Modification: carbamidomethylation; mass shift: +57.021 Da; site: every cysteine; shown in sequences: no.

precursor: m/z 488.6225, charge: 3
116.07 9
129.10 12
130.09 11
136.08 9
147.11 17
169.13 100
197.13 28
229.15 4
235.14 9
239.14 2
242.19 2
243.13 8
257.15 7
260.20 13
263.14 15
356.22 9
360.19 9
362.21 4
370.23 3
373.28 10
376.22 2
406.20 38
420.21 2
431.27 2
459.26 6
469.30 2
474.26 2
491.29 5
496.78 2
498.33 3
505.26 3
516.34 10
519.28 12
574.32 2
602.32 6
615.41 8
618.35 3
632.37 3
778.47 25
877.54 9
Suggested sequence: no reliable match

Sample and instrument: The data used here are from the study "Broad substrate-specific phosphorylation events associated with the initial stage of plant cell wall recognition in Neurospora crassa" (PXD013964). The sample originates from Neurospora crassa. Recorded for this sample: strain: FGSC 2489; genotype: wild type; medium: Vogel's salts, pre-grown on 2% sucrose; treatment: glucomannodextrins; dose: 2 mM; time: 2 minute. The protein sample was treated with trypsin for digestion. The instrument was Q Exactive.